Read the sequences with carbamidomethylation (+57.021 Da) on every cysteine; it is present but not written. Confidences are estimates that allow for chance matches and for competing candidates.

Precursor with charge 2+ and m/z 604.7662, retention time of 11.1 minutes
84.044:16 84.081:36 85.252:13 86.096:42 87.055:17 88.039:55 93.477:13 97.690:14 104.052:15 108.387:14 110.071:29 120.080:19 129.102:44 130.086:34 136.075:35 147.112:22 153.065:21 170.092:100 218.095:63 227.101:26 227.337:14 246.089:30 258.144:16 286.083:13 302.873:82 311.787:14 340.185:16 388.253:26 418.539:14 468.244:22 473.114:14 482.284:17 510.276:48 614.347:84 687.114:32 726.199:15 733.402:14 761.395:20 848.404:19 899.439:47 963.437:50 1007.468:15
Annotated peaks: 147.112 = y1 | 388.253 = y3 | 614.347 = y5 | 963.437 = y8 | 246.089 = b2 | 129.102 = y1-H2O | 130.086 = y1-NH3 | 258.144 = y2-NH3 | 899.439 = y8-CH4SO | 87.055 = a1 | 218.095 = a2 | 340.185 = int. PEL | 468.244 = int. PELQ | 84.044 = imm(E-H2O) | 84.081 = imm(K-NH3) | 86.096 = imm(L/I) | 88.039 = imm(D) | 104.052 = imm(M)
Best match: NMDSM(ox)PELQK (confident)
Elemental formula: C48H81N13O19S2
Monoisotopic mass: 1207.5213 Da
Precursor error: -2.9 ppm
Intensity explained: 51%

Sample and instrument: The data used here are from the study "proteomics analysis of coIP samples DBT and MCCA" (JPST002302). Taxon: Mus musculus. Sample details: genotype: wild type; treatment: anti-DBT antibody pull-down. The enzyme used for digestion was trypsin. Fragmentation by HCD; spectra measured on Q Exactive.